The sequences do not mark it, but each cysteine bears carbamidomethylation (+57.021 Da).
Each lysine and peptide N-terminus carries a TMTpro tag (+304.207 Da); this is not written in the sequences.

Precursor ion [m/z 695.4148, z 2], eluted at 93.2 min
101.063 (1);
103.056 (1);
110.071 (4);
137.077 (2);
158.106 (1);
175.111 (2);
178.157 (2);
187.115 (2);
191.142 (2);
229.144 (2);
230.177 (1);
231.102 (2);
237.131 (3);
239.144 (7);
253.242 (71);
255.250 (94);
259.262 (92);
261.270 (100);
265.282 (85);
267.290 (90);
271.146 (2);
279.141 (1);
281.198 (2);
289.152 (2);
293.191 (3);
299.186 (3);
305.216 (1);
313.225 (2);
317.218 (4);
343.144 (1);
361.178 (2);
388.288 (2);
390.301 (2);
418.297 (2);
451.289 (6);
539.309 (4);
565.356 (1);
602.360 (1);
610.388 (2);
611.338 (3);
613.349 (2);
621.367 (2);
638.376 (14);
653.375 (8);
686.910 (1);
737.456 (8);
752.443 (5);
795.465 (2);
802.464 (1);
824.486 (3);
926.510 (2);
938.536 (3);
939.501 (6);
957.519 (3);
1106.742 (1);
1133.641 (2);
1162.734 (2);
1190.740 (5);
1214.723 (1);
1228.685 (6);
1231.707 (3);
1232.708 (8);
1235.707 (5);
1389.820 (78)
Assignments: 653.375 = y3 +SDK; 752.443 = y4 +V; 938.536 = y6 +SV; 539.309 = b2 +FS; 638.376 = b3 +V; 737.456 = b4 +V; 824.486 = b5 +S; 939.501 = b6 +D; 610.388 = a3; 686.910 = precursor-NH3²⁺; 1389.820 = precursor
Peptide matches:
1. FSVVSDK (confidence 0.90)
PTMs: only the fixed ones | Monoisotopic mass: 1388.8161 Da | Backbone bonds with an ion: 6 of 6 | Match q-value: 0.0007 | Measured neutral mass: 1388.815 Da | Order taken from the database: none

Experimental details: Species of origin: Cricetulus griseus. Proteins were subjected to digestion with trypsin. Spectrometer: timsTOF Pro.